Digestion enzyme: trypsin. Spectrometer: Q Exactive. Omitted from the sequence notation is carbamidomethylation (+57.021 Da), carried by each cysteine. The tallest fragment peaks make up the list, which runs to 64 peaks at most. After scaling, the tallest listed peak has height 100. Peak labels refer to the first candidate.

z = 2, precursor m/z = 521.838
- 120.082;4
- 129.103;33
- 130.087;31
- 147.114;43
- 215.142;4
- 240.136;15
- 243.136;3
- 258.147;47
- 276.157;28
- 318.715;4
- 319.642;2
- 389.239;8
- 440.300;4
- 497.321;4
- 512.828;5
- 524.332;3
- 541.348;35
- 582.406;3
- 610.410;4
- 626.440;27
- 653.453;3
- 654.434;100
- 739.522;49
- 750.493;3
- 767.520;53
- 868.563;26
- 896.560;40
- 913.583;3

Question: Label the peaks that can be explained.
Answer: {"y1-18": 129.103, "y1-17": 130.087, "y1": 147.114, "internal-TL": 215.142, "internal-IE": 243.136, "y2-18": 258.147, "y2": 276.157, "b6-18^2": 318.715, "y3": 389.239, "b4": 440.300, "parent-18^2": 512.828, "b5": 541.348, "a6": 626.440, "b6": 654.434, "a7": 739.522, "b7-17": 750.493, "b7": 767.520, "y8-18": 868.563, "b8": 896.560}

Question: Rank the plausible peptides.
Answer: RALVTLIEK
P(correct): 99%

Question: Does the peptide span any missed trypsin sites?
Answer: 1 skipped, after R1.